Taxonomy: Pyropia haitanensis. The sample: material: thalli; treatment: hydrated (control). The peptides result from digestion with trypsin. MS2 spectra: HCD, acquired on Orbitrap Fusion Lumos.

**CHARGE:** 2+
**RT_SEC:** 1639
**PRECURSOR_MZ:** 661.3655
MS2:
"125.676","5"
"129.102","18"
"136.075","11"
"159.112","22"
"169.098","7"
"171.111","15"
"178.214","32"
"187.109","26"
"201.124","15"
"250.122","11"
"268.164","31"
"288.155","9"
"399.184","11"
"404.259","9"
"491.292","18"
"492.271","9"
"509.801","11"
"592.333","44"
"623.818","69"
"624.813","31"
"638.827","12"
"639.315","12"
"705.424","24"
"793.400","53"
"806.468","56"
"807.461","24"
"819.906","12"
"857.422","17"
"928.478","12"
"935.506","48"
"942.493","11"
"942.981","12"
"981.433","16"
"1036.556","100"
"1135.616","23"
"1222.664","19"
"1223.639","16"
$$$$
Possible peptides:
#1 VSVTETITSSAVK - high, 99%
Calculated monoisotopic mass: 1320.7137 Da
Intensity explained: 51%
Backbone bonds with an ion: 7 of 12
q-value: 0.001
From protein: Uncharacterized protein (I4F81_012097, A0ACC3CHH7)
Protein positions: 381-393
Precursor neutral mass: 1320.716 Da
Annotation: 129.10 y1-H2O, 159.11 a2, 169.10 b2-H2O, 187.11 b2, 201.12 internal-VT, 268.16 b3-H2O, 288.16 y6-NH3^2, 592.33 y6, 705.42 y7, 806.47 y8, 935.51 y9, 1036.56 y10, 1135.62 y11, 1222.66 y12